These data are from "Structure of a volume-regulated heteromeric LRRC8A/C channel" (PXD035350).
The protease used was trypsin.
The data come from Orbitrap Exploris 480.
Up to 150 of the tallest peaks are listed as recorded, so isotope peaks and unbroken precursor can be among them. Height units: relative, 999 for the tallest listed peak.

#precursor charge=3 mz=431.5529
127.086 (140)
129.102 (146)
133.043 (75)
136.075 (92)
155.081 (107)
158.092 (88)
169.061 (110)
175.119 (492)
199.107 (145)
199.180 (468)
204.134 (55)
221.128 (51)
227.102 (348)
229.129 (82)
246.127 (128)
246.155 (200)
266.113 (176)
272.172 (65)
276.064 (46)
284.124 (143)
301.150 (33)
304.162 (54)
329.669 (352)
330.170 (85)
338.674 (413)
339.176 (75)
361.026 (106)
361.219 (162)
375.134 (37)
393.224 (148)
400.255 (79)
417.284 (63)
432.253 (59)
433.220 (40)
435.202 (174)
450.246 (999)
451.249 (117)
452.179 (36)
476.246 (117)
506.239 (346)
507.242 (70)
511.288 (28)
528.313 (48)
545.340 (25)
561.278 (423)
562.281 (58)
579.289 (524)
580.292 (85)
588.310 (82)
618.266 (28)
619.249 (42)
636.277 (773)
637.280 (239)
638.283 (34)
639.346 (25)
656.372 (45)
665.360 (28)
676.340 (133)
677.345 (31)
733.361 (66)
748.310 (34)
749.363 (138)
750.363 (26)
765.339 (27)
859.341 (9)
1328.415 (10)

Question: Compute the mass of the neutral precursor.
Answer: The expression (m/z − 1.00728) × 3 evaluates to 1291.637 Da.

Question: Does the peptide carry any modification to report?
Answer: The answer is no.

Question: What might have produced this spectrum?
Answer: KVTAQQMAMER
Reliability: very strong, 99%

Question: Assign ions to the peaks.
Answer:
- y_1, 175.119
- y_4, 506.239
- y_3, 435.202
- y_1-NH3, 158.092
- b_4, 400.255
- y_4 13C, 507.242
- y_2, 304.162
- b_5, 528.313
- b_6, 656.372
- y_6-NH3, 748.310
- b_5-NH3, 511.288
- y_6, 765.339
- b_6-NH3, 639.346
Further peaks fit a co-eluting peptide: EGPEGFAR/2 at m/z 431.71, with y_2 246.155, b_3 284.124, y_3 393.224, y_4 450.246, y_5 579.289, y_6 676.340, y_7 733.361